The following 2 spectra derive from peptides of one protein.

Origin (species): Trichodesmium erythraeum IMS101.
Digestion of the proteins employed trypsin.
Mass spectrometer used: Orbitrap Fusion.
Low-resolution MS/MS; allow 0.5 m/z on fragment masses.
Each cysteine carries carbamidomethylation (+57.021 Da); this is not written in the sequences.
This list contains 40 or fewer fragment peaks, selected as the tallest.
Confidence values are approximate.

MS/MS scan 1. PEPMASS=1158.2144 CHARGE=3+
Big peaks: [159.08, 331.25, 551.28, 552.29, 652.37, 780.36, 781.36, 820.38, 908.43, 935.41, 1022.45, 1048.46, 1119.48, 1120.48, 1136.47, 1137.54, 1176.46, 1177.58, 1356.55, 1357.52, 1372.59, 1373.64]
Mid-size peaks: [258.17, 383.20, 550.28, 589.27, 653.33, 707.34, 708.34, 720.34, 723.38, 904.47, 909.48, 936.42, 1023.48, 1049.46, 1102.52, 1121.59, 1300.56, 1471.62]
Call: NTPWAHLDIAGPVWVDTENGYNNQGATGYGVR
Assignment confidence: 0.99
Explained peaks: immonium W (159.08) | y_3 (331.25) | y_5 (551.28) | b_11 2+ (589.27) | y_6 (652.37) | y_6 M+1 (653.33) | b_6 (707.34) | y_7 (723.38) | y_8 (780.36) | y_8 M+1 (781.36) | b_7 (820.38) | y_9 (908.43) | y_9 M+1 (909.48) | b_8 (935.41) | b_8 M+1 (936.42) | y_10 (1022.45) | y_10 M+1 (1023.48) | b_9 (1048.46) | b_9 M+1 (1049.46) | b_10-NH3 (1102.52) | b_10 (1119.48) | y_11 (1136.47) | b_11 (1176.46) | y_22 2+ (1177.58) | y_13 (1356.55) | y_13 M+1 (1357.52) | b_13 (1372.59)

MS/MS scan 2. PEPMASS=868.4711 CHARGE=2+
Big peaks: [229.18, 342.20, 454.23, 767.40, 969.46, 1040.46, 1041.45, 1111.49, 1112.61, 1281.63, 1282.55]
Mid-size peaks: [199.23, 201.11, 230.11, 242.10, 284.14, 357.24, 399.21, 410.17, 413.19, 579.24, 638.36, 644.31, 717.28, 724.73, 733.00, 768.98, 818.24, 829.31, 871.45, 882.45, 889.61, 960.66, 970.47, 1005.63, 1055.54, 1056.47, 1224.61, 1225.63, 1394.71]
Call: VELIGLAASDEAIAHAR
Assignment confidence: 0.99
Explained peaks: a_2 (201.11) | b_2 (229.18) | b_3 (342.20) | y_4 (454.23) | y_6 (638.36) | y_7 or b_8 (767.40) | y_8 (882.45) | y_9 (969.46) | y_9 M+1 (970.47) | y_10 (1040.46) | y_10 M+1 (1041.45) | y_11 (1111.49) | y_11 M+1 (1112.61) | y_12 (1224.61) | y_13 (1281.63) | y_13 M+1 (1282.55) | y_14 (1394.71)

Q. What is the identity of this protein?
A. Probable cytosol aminopeptidase (pepA, Q11A96).

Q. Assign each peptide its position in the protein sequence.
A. VELIGLAASDEAIAHAR (161-177), NTPWAHLDIAGPVWVDTENGYNNQGATGYGVR (457-488).

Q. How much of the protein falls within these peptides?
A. Covered residues: 49/496 (10%).